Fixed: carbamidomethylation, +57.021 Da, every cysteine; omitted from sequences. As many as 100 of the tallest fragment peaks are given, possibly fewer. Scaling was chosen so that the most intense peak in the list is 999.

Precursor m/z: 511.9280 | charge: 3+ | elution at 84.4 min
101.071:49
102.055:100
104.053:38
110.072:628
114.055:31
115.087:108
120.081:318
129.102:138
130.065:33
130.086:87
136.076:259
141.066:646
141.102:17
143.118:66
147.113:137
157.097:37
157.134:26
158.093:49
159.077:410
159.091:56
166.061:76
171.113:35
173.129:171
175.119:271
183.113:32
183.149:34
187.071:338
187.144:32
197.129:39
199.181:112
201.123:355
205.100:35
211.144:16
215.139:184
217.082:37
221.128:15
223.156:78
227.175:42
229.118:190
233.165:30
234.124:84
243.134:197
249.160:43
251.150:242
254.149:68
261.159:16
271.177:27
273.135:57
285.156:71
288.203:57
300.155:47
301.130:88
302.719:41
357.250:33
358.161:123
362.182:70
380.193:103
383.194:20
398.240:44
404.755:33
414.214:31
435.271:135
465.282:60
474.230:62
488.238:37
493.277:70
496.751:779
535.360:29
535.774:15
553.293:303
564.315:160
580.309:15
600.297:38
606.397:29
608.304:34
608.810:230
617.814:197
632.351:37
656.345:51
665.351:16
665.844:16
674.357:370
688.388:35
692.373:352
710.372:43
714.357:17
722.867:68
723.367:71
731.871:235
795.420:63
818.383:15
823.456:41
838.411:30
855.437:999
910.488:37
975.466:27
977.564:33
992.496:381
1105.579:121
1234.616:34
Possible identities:
#1 ADLELHYQEFIR 0.99
Molecular formula: C70H104N18O21; Taxon: Homo sapiens
Ions assigned: immonium Q at 101.071, immonium E at 102.055, immonium H at 110.072, immonium F at 120.081, immonium Y at 136.076, y1-17 at 158.093, a2 at 159.077, y1 at 175.119, b2 at 187.071, internal DL-28 at 201.123, internal LE-28 at 215.139, internal LH-28 at 223.156, internal DL at 229.118, internal FI-28 at 233.165, internal LE at 243.134, internal LH at 251.150, internal FI at 261.159, y2-17 at 271.177, internal HY-28 at 273.135, y2 at 288.203, b3 at 300.155, internal HY at 301.130, internal DLE at 358.161, internal ELH-18 at 362.182, internal ELH at 380.193, internal LHY at 414.214, y3 at 435.271, y7-17^2 at 488.238, internal LELH at 493.277, y7^2 at 496.751, y8^2 at 553.293, y4 at 564.315, y9-18^2 at 608.810, y9^2 at 617.814, y10-18^2 at 665.351, y10-17^2 at 665.844, y10^2 at 674.357, y5 at 692.373, y11-18^2 at 722.867, y11-18^2 13C at 723.367, y11^2 at 731.871, y6-17 at 838.411, y6 at 855.437, y7-17 at 975.466, y7 at 992.496, y8 at 1105.579, y9 at 1234.616

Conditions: The sample was obtained from Homo sapiens. Note that fragmentation was by HCD.